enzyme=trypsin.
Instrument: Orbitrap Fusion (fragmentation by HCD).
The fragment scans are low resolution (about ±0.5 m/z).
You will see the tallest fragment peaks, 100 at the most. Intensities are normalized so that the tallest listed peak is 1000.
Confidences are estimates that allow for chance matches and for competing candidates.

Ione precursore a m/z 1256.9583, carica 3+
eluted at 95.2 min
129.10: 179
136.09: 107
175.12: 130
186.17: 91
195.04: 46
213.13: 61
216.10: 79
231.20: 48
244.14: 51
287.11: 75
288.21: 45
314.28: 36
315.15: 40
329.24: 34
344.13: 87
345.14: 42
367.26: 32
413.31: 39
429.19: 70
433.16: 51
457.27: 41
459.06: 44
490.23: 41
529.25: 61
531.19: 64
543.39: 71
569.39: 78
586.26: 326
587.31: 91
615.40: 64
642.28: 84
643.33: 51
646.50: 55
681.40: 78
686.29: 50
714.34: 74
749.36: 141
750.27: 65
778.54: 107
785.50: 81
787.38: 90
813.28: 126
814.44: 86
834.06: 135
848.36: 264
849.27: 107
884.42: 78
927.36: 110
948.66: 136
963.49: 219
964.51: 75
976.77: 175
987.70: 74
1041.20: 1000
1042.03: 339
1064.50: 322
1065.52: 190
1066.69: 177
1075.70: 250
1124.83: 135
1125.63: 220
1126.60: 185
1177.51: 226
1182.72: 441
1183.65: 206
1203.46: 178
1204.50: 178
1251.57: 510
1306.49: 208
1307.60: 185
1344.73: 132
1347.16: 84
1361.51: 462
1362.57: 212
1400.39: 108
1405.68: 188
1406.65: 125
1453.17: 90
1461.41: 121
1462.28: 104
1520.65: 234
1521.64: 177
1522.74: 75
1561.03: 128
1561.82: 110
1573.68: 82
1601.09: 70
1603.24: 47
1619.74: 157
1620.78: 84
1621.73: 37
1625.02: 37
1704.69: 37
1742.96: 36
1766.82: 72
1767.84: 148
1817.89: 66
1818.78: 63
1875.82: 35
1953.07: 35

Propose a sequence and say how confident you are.
#1 TENNRVVNFEGTPDMIGKFVDVEITDVYPNSLR (confident, 99%)

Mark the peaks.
{"175.12": "y1 +R", "586.26": "y5", "749.36": "y6 +Y", "848.36": "y7 +V", "963.49": "y8 +D", "1064.50": "y9 +T", "1177.51": "y10 +I", "1306.49": "y11 +E", "1405.68": "y12 +V", "1520.65": "y13 +D", "1619.74": "y14 +V", "1766.82": "y15 +F", "976.77": "y17++ +GK", "1204.50": "y21++", "459.06": "b4", "714.34": "b6 +RV", "813.28": "b7 +V", "927.36": "b8 +N", "1203.46": "b10 +FE", "1361.51": "b12 +GT", "681.40": "b12++", "1573.68": "b14 +PD", "787.38": "b14++", "1704.69": "b15 +M", "1817.89": "b16 +I", "1075.70": "b19++ +GKF", "1124.83": "b20++ +V", "1182.72": "b21++ +D", "1461.41": "b26++", "686.29": "a6", "136.09": "immonium Y", "587.31": "y5 13C", "750.27": "y6 13C", "849.27": "y7 13C", "964.51": "y8 13C", "1065.52": "y9 13C", "1307.60": "y11 13C", "1362.57": "b12 13C", "1406.65": "y12 13C", "1521.64": "y13 13C", "1620.78": "y14 13C", "1818.78": "b16 13C"}

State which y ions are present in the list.
y1, y5, y6, y7, y8, y9, y10, y11, y12, y13, y14, y15, y17 and y21.

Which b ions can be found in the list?
b4, b6, b7, b8, b10, b12, b14, b15, b16, b19, b20, b21 and b26.

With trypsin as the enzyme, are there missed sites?
The chain stayed uncut after R5 and K18, which makes 2.